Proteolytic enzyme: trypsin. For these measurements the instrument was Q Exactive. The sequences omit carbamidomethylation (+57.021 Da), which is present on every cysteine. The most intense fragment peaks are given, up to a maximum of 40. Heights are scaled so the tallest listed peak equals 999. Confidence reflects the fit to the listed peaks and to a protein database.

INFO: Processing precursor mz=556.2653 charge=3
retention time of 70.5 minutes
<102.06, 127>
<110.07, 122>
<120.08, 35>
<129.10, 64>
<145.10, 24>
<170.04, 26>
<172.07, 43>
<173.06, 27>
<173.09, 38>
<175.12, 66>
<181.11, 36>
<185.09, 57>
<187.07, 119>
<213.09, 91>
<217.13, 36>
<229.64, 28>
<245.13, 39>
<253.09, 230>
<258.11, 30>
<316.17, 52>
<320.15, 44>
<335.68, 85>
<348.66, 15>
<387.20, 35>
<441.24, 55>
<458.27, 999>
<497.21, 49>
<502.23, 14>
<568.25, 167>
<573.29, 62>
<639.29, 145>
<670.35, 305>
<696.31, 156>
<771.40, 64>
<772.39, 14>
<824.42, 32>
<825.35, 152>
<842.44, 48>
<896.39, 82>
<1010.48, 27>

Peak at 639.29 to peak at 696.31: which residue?
Gap 57.02: glycine (G), residue mass 57.02.

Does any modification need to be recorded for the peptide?
Nope.

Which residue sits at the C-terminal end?
R (arginine).

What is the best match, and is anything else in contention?
HDPFAAGEATPDPSVR
Certainty: firm, 99%

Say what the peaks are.
175.12 = y1+; 458.27 = y4+; 229.64 = y4++; 670.35 = y6+; 335.68 = y6++; 771.40 = y7+; 842.44 = y8+; 253.09 = b2+; 497.21 = b4+; 568.25 = b5+; 639.29 = b6+; 320.15 = b6++; 696.31 = b7+; 348.66 = b7++; 825.35 = b8+; 896.39 = b9+; 441.24 = y4-NH3+; 824.42 = y8-H2O+; 1010.48 = y10-H2O+; 145.10 = int AT-CO; 173.09 = int AT; 185.09 = int PS; 187.07 = int GE; 213.09 = int DP; 217.13 = int PF-CO; 245.13 = int PF; 258.11 = int AGE; 316.17 = int PFA; 387.20 = int PFAA; 102.06 = immonium E; 110.07 = immonium H; 120.08 = immonium F